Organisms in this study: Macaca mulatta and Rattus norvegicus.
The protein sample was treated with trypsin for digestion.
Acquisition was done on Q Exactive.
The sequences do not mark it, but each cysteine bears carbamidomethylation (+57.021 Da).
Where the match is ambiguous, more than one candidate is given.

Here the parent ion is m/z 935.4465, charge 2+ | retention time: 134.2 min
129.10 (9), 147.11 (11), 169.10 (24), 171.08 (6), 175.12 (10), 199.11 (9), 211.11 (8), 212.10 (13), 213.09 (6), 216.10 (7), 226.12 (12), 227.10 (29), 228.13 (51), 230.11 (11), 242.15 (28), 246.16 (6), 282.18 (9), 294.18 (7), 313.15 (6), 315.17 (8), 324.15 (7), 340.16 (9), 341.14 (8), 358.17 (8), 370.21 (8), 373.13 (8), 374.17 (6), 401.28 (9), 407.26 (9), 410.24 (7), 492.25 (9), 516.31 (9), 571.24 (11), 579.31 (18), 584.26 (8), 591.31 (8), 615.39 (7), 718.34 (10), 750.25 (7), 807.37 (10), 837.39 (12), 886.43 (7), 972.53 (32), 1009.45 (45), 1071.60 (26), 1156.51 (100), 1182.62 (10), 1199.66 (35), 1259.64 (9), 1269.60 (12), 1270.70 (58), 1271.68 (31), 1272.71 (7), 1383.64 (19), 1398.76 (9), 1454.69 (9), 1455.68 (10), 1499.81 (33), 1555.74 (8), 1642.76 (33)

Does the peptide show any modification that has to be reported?
No, none to report.

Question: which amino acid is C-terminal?
K = lysine.

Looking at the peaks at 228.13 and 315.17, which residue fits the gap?
The distance between the peaks is 87.04, which fits the residue mass of serine (S), 87.03.

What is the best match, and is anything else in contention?
VQSTANIFGDEEGDLFK (99%)

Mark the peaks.
129.10 is y1-H2O, 147.11 is y1, 211.11 is b2-NH3, 228.13 is b2, 294.18 is y2, 315.17 is b3, 374.17 is STAN internal, 407.26 is y3, 579.31 is y5, 584.26 is b6-NH3, 837.39 is y7, 1009.45 is y9, 1156.51 is y10, 1269.60 is y11, 1383.64 is y12, 1454.69 is y13, 1455.68 is y13 M+1, 1555.74 is y14, 1642.76 is y15
Probable second peptide in the scan: LQQTQAQVEEVVDIIR, 2+, precursor 935.01. Ions: 175.12 is y1, 242.15 is b2, 370.21 is b3, 401.28 is y3, 516.31 is y4, 972.53 is y8, 1071.60 is y9, 1199.66 is y10, 1270.70 is y11, 1398.76 is y12, 1499.81 is y13